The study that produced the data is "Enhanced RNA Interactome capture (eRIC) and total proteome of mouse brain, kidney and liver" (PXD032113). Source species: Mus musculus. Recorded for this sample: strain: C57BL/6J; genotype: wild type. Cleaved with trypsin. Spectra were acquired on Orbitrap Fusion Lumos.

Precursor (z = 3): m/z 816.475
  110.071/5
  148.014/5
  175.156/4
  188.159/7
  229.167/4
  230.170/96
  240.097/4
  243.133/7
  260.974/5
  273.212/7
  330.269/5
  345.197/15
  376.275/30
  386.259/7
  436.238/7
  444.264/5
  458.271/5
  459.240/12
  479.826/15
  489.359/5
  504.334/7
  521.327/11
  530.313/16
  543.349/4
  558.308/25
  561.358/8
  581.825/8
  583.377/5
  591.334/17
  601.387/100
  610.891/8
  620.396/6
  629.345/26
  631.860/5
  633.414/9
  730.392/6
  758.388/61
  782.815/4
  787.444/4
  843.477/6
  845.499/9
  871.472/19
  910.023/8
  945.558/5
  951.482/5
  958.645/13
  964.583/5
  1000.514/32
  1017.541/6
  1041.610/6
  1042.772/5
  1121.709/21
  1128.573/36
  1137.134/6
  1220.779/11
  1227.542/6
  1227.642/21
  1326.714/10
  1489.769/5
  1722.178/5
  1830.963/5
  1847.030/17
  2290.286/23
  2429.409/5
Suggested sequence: (+229.16)-DNVAELEQVVYK(+229.16)PQK(+229.16) - 99%
Modifications: a TMT 6/10/11-plex tag on the N-terminus, a TMT 6/10/11-plex tag on K12 and a TMT 6/10/11-plex tag on K15 | Elemental formula: C102[13C]12H186N23[15N]3O32 | Share of listed intensity explained: 75% | Backbone bonds with an ion: 14 of 14
Fragment annotation:
230.170: whole tag
243.133: EL internal
345.197: b1
376.275: y1
459.240: b2
479.826: y4++
504.334: y2
521.327: YK(+229.16) internal
530.313: a3
558.308: b3
561.358: y5++
583.377: y3-H2O
601.387: y3
610.891: y6++
620.396: VYK(+229.16) internal
629.345: b4
730.392: a5
758.388: b5
843.477: a6
871.472: b6
945.558: y12++
958.645: y4
1000.514: b7
1121.709: y5
1128.573: b8
1220.779: y6
1227.642: b9
1326.714: b10
1489.769: b11
1847.030: b12